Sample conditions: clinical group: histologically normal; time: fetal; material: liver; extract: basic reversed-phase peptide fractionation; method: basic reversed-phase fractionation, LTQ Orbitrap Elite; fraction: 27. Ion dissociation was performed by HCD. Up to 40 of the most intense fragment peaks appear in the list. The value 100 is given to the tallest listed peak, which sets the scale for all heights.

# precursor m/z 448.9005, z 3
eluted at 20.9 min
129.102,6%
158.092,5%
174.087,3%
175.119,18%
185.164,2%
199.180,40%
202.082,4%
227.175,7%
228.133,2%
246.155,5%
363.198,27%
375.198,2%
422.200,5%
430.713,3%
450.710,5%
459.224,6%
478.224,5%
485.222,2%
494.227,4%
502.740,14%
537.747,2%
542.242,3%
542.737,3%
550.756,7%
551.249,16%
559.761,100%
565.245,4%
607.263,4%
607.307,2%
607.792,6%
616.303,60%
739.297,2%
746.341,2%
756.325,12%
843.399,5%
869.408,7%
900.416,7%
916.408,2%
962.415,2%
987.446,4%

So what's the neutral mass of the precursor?
Multiplying (m/z − 1.00728) by 3 gives a neutral mass of 1343.680 Da.

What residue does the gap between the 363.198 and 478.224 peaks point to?
The gap equals 115.026 and corresponds to aspartate (D), which has a residue mass of 115.027.

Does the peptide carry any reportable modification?
No modification to report.

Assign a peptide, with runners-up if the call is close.
  IINSGPREDSTR, probability 99%

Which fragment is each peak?
559.761 y10++ | 616.303 y11++ | 199.180 a2 | 363.198 y3 | 175.119 y1 | 551.249 y10-NH3++ | 502.740 y9++ | 900.416 y8-NH3 | 550.756 y10-H2O++ | 227.175 b2 | 459.224 y8++ | 607.792 y11-NH3++ | 422.200 y7-NH3++ | 478.224 y4 | 450.710 y8-NH3++ | 843.399 y7-NH3 | 158.092 y1-NH3 | 607.263 y5 | 202.082 internal NS | 987.446 y9-NH3 | 494.227 y9-NH3++ | 174.087 internal NS-CO | 430.713 y7++ | 228.133 internal IN | 746.341 y6-NH3

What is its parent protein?
Small ribosomal subunit protein uS7 (RPS5, P46782), residues 116 to 127.

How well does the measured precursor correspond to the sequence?
The error is +0.2 ppm relative to the theoretical m/z of 448.9004.

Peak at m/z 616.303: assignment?
m/z 616.303 = y11++; the last 11 residues (INSGPREDSTR), charge 2+.

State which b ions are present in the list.
b2.